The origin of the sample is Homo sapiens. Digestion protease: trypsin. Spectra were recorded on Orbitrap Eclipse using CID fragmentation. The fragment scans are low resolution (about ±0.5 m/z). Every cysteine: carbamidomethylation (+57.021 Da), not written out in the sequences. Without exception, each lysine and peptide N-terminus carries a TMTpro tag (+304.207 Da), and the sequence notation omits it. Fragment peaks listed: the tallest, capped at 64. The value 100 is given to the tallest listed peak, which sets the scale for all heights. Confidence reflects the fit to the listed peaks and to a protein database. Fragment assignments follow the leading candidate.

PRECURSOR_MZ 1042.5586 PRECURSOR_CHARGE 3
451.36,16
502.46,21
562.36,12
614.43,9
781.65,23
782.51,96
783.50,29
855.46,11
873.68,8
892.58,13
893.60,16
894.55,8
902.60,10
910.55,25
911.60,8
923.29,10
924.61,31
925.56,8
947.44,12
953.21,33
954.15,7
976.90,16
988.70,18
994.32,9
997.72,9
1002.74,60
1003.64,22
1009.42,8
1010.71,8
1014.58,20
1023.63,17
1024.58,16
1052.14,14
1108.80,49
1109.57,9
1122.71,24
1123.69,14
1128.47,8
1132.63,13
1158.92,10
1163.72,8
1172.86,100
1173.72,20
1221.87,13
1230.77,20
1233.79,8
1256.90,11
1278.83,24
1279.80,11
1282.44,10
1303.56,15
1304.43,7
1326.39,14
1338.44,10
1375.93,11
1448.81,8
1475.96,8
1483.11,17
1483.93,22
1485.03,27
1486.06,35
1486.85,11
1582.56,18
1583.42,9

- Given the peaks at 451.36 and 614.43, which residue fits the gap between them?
  The gap comes to 163.07. The residue that fits is tyrosine (Y), residue mass 163.06.

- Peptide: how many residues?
  23 residues.

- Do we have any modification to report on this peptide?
  No, nothing to report.

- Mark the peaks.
  - 451.36: y1
- 562.36: b3
- 614.43: y2
- 782.51: y4
- 783.50: y4 iso1
- 873.68: y13^2+
- 892.58: y5-H2O
- 902.60: b6
- 910.55: y5
- 911.60: y5 iso1
- 924.61: b14^2+
- 947.44: y14^2+
- 953.21: b15^2+
- 988.70: y15-H2O^2+
- 997.72: y15^2+
- 1002.74: b16^2+
- 1023.63: y6
- 1052.14: b17^2+
- 1108.80: b18^2+
- 1122.71: y7
- 1123.69: y7 iso1
- 1132.63: b8
- 1163.72: b19-H2O^2+
- 1172.86: b19^2+
- 1221.87: y8
- 1233.79: b9
- 1256.90: b21^2+
- 1278.83: y9
- 1279.80: y9 iso1
- 1326.39: y21^2+
- 1338.44: b22^2+
- 1375.93: y22^2+

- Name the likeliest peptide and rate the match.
  AVSPENMVTFSENHGVVIQPAYK, probability 99%

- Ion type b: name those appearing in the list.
  b3, b6, b8, b9, b14, b15, b16, b17, b18, b19, b21 and b22.

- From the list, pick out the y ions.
  y1, y2, y4, y5, y6, y7, y8, y9, y13, y14, y15, y21 and y22.

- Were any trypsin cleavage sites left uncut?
  No.